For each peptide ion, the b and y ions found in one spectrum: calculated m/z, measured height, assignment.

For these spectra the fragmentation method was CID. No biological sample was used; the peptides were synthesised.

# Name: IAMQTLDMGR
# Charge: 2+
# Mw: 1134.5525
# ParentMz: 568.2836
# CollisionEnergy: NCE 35
# Peak m/z,INTENSITY [%],Ion
175.119,5.9,y1
185.128,8.8,b2
232.140,6.8,y2
296.150,0.9,y5++
316.169,8.0,b3
363.181,24.8,y3
410.703,10.0,y7++
444.228,17.3,b4
476.223,100.0,y8++
478.208,46.7,y4
511.742,43.3,y9++
545.275,25.3,b5
591.292,38.7,y5
658.359,13.4,b6
692.340,76.5,y6
773.386,13.6,b7
820.398,43.1,y7
904.427,6.0,b8
951.439,37.8,y8
961.448,8.8,b9
1022.476,14.3,y9

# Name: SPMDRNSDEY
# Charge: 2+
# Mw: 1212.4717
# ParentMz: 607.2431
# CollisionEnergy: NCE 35
# Peak m/z,INTENSITY [%],Ion
182.081,8.8,y1
185.092,2.5,b2
294.134,1.9,b5++
311.124,4.8,y2
316.133,1.4,b3
351.155,2.0,b6++
392.167,0.1,y6++
394.671,1.3,b7++
426.151,7.0,y3
431.159,6.1,b4
452.185,21.8,b8++
513.183,2.0,y4
515.201,12.2,y8++
516.706,100.0,b9++
563.727,28.8,y9++
587.261,7.5,b5
627.226,1.3,y5
701.304,8.9,b6
783.327,8.6,y6
788.336,12.4,b7
898.354,16.7,y7
903.362,37.6,b8
1029.394,15.4,y8
1032.405,34.7,b9
1126.447,0.4,y9

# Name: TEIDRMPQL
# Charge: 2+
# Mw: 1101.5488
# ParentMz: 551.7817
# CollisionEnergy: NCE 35
# Peak m/z,INTENSITY [%],Ion
231.098,24.4,b2
260.160,1.6,y2
308.158,1.0,b5++
344.182,6.1,b3
357.213,28.7,y3
380.195,0.3,y6++
422.205,3.3,b7++
436.737,10.0,y7++
459.209,3.6,b4
486.234,100.0,b8++
488.254,7.4,y4
501.258,3.6,y8++
615.310,6.3,b5
644.355,3.8,y5
746.350,36.7,b6
759.382,16.4,y6
843.403,4.4,b7
872.466,36.8,y7
971.461,7.9,b8
1001.508,0.3,y8

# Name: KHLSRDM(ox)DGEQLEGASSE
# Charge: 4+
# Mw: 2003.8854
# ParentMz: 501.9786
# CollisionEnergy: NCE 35
# Peak m/z,INTENSITY [%],Ion
148.060,6.5,y1
156.097,0.2,b4+++
190.126,0.1,b3++
208.131,0.3,b5+++
233.642,0.4,b4++
235.092,7.2,y2
266.161,0.6,b2
322.124,3.6,y3
333.827,0.5,b8+++
369.206,1.8,b6++
379.245,2.1,b3
393.162,3.7,y4
395.849,2.9,b10+++
442.724,2.3,b7++
450.183,25.7,y5
466.277,3.8,b4
476.230,96.9,b12+++
500.237,0.1,b8++
519.244,57.0,b13+++
528.748,2.7,b9++
538.251,14.8,b14+++
561.930,41.1,b15+++
579.226,31.0,y6
590.941,40.7,b16+++
593.269,18.9,b10++
619.951,22.4,b17+++
622.378,3.6,b5
626.271,9.2,y17+++
657.299,100.0,b11++
692.310,8.7,y7
713.841,36.3,b12++
737.405,0.4,b6
770.315,0.7,y14++
778.362,6.2,b13++
806.873,6.8,b14++
820.368,0.6,y8
842.391,9.1,b15++
870.373,0.3,y16++
884.441,0.4,b7
885.907,1.1,b16++
929.423,0.1,b17++
999.468,0.1,b8
1006.432,0.1,y10
1121.459,0.1,y11
1185.532,0.1,b10

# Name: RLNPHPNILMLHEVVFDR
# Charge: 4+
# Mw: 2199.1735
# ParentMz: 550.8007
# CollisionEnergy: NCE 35
# Peak m/z,INTENSITY [%],Ion
175.119,4.8,y1
219.111,1.5,y3++
239.138,0.6,b6+++
241.148,1.6,b4++
268.645,1.8,y4++
270.192,1.9,b2
277.152,0.8,b7+++
290.146,2.4,y2
301.156,1.5,y7+++
309.677,4.0,b5++
318.179,1.7,y5++
352.542,1.3,b9+++
358.204,1.9,b6++
384.235,8.2,b3
396.222,3.4,b10+++
415.225,6.1,b7++
420.225,4.1,y10+++
433.917,14.1,b11+++
437.214,16.0,y3
451.230,16.7,y7++
471.767,9.3,b8++
479.603,49.9,b12+++
481.288,9.4,b4
507.772,23.4,y8++
522.617,100.0,b13+++
528.285,97.8,y13+++
528.309,97.8,b9++
536.283,66.3,y4
555.640,7.5,b14+++
573.292,6.3,y9++
573.971,6.3,y14+++
588.663,16.6,b15+++
593.829,32.7,b10++
606.322,15.6,y15+++
618.347,42.7,b5
629.834,8.6,y10++
635.351,33.1,y5
637.686,15.6,b16+++
650.371,35.2,b11++
682.031,7.0,y17+++
686.376,17.0,y11++
715.400,10.5,b6
718.901,8.4,b12++
743.398,11.8,y12++
764.394,28.3,y6
783.422,6.0,b13++
791.924,16.2,y13++
829.443,0.6,b7
832.956,2.7,b14++
860.454,1.5,y14++
882.491,2.3,b15++
901.453,2.2,y7
956.025,1.6,b16++
1013.538,0.5,b17++
1014.537,2.3,y8
1055.611,0.4,b9
1145.577,0.5,y9
1186.651,0.3,b10
1258.661,0.7,y10
1299.735,0.9,b11
1371.745,0.4,y11

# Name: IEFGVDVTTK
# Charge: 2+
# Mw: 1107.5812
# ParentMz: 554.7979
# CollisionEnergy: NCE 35
# Peak m/z,INTENSITY [%],Ion
243.134,33.2,b2
248.160,0.7,y2
331.690,0.1,y6++
349.208,3.1,y3
360.200,0.1,y7++
390.202,6.0,b3
433.735,9.8,y8++
447.224,1.7,b4
448.277,2.4,y4
498.256,0.9,y9++
546.292,7.5,b5
563.304,8.4,y5
661.319,1.2,b6
662.372,4.7,y6
719.393,19.2,y7
760.388,2.0,b7
861.435,1.0,b8
866.462,100.0,y8
962.483,0.5,b9
995.504,3.5,y9

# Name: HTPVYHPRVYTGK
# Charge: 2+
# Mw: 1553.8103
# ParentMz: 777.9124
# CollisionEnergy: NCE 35
# Peak m/z,INTENSITY [%],Ion
239.114,17.3,b2
305.182,1.1,y3
362.211,1.4,y6++
368.182,0.4,b6++
435.235,1.0,b4
468.245,3.0,y4
479.267,2.1,y8++
544.293,0.6,b9++
560.799,3.6,y9++
567.314,5.2,y5
598.298,3.4,b5
610.333,0.6,y10++
658.859,100.0,y11++
676.349,4.0,b11++
704.860,54.7,b12++
709.383,12.0,y12++
723.415,5.4,y6
735.357,14.1,b6
820.468,20.6,y7
832.410,0.5,b7
957.526,19.3,y8
988.511,1.1,b8
1087.580,2.5,b9
1120.590,10.5,y9
1219.658,1.3,y10
1250.643,2.0,b10
1316.711,94.1,y11
1408.712,2.7,b12
1417.759,2.1,y12

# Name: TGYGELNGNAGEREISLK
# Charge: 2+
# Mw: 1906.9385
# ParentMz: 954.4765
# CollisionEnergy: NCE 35
# Peak m/z,INTENSITY [%],Ion
322.140,5.4,b3
347.229,48.2,y3
379.161,4.0,b4
460.313,30.9,y4
508.204,15.2,b5
587.315,6.9,y11++
589.356,15.1,y5
621.288,14.5,b6
644.336,8.4,y12++
660.302,4.8,b13++
700.878,57.6,y13++
724.824,32.1,b14++
735.331,11.5,b7
745.457,69.4,y6
765.400,23.6,y14++
781.366,24.1,b15++
792.352,6.9,b8
793.910,62.6,y15++
824.882,23.7,b16++
874.499,18.1,y7
875.442,82.1,y16++
881.424,21.5,b17++
903.953,33.1,y17++
906.395,7.6,b9
931.521,87.5,y8
977.432,12.0,b10
1002.558,49.2,y9
1034.454,2.2,b11
1116.601,30.3,y10
1163.496,16.1,b12
1173.622,97.9,y11
1287.665,98.2,y12
1319.597,21.8,b13
1400.749,54.5,y13
1448.640,54.7,b14
1529.792,6.5,y14
1561.724,100.0,b15
1586.813,12.5,y15
1648.756,31.7,b16
1761.840,21.2,b17
1806.898,0.8,y17

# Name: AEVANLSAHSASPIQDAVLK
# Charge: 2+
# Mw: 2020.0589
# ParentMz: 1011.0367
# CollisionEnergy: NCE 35
# Peak m/z,INTENSITY [%],Ion
300.155,0.7,b3
359.265,3.7,y3
371.193,2.6,b4
430.302,20.3,y4
485.235,5.4,b5
521.301,0.3,y10++
526.262,2.0,b11++
545.329,9.0,y5
598.320,11.3,b6
618.304,1.1,b13++
633.346,3.1,y12++
673.388,12.2,y6
685.352,4.6,b7
712.381,4.1,y14++
738.876,13.1,b15++
756.389,10.9,b8
768.923,7.6,y15++
786.472,3.7,y7
825.944,20.4,y16++
831.908,28.4,b17++
861.463,19.7,y17++
881.442,20.1,b18++
883.525,84.6,y8
893.448,59.0,b9
937.984,9.7,b19++
970.557,70.2,y9
975.518,3.8,y19++
980.480,46.9,b10
1041.594,52.0,y10
1051.517,39.6,b11
1128.626,91.4,y11
1138.549,75.9,b12
1235.601,1.9,b13
1265.685,100.0,y12
1336.722,48.3,y13
1348.686,20.6,b14
1423.754,75.6,y14
1476.744,11.3,b15
1536.838,12.6,y15
1591.771,32.5,b16
1650.881,4.9,y16
1662.808,10.7,b17
1721.918,1.8,y17
1761.877,28.5,b18
1874.961,4.6,b19

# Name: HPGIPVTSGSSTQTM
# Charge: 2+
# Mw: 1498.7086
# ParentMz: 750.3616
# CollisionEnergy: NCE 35
# Peak m/z,INTENSITY [%],Ion
235.119,6.3,b2
251.106,7.5,y2
292.140,0.4,b3
379.165,2.5,y3
395.216,0.5,b8++
405.224,17.3,b4
423.727,0.5,b9++
467.243,0.6,b10++
480.212,2.2,y4
502.277,0.5,b5
510.759,0.3,b11++
561.283,1.7,b12++
567.244,3.9,y5
601.346,26.8,b6
625.312,21.1,b13++
654.276,3.6,y6
675.836,100.0,b14++
702.393,11.2,b7
711.298,6.5,y7
789.425,7.4,b8
798.330,7.6,y8
846.447,4.4,b9
899.378,29.5,y9
933.479,13.1,b10
998.446,0.2,y10
1020.511,10.4,b11
1095.499,37.0,y11
1121.559,14.3,b12
1208.583,0.8,y12
1249.617,37.9,b13
1265.604,5.2,y13
1350.665,0.8,b14
1362.657,1.2,y14

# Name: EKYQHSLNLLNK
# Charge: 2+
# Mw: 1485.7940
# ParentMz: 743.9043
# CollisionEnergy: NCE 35
# Peak m/z,INTENSITY [%],Ion
258.145,8.7,b2
261.156,28.6,y2
374.240,18.0,y3
387.182,2.0,b6++
401.245,3.8,y7++
421.208,20.2,b3
469.775,15.3,y8++
487.324,28.8,y4
549.267,14.3,b4
557.288,16.3,b9++
601.367,45.4,y5
613.830,26.1,b10++
615.336,90.6,y10++
670.852,39.7,b11++
679.383,89.5,y11++
686.326,59.7,b5
714.451,46.0,y6
773.358,12.9,b6
801.483,91.2,y7
886.442,18.0,b7
938.542,100.0,y8
1000.485,18.7,b8
1066.600,31.0,y9
1113.569,37.9,b9
1226.653,61.6,b10
1229.664,60.6,y10
1340.696,16.7,b11
1357.759,0.9,y11

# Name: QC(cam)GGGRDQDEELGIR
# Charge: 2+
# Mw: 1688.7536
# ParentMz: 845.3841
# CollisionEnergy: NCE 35
# Peak m/z,INTENSITY [%],Ion
288.203,1.4,y2
289.096,1.8,b2
345.224,4.5,y3
346.118,2.3,b3
366.148,0.8,b7++
403.139,2.1,b4
416.214,1.2,y7++
458.309,8.7,y4
460.161,2.9,b5
552.212,10.7,b10++
587.351,9.1,y5
615.807,2.9,y10++
616.262,6.0,b6
644.318,2.2,y11++
673.276,9.5,b12++
701.339,7.1,y13++
701.786,7.1,b13++
716.394,35.3,y6
731.289,15.0,b7
758.328,12.0,b14++
781.355,100.0,y14++
831.421,7.7,y7
959.479,12.8,y8
974.374,16.7,b9
1074.506,5.1,y9
1103.417,6.0,b10
1230.607,0.8,y10
1232.460,5.8,b11
1344.650,0.4,y12
1515.649,3.9,b14

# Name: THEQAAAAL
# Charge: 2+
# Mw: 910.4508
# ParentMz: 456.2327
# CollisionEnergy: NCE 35
# Peak m/z,INTENSITY [%],Ion
132.102,3.4,y1
203.139,15.4,y2
239.114,0.4,b2
274.176,5.3,y3
284.130,0.1,b5++
319.648,0.3,b6++
345.213,2.0,y4
355.167,9.2,b7++
368.156,3.7,b3
390.685,100.0,b8++
405.709,0.1,y8++
416.250,1.0,y5
496.215,1.4,b4
544.309,0.2,y6
567.252,3.1,b5
638.289,11.7,b6
673.352,0.3,y7
709.326,33.1,b7
780.363,39.1,b8

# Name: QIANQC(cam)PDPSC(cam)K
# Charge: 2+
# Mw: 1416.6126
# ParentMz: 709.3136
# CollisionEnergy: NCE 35
# Peak m/z,INTENSITY [%],Ion
242.150,2.9,b2
307.143,3.3,y2
313.187,2.6,b3
394.175,2.7,y3
427.230,2.5,b4
491.228,100.0,y4
496.202,2.1,y8++
553.224,13.9,y9++
555.289,7.3,b5
588.742,14.2,y10++
606.255,2.2,y5
645.284,4.2,y11++
703.308,20.3,y6
715.319,0.5,b6
812.372,0.6,b7
863.339,41.6,y7
927.399,31.7,b8
991.397,6.9,y8
1024.452,0.1,b9
1105.440,11.5,y9
1111.484,0.9,b10
1176.477,20.2,y10
1271.514,1.1,b11
1289.561,0.6,y11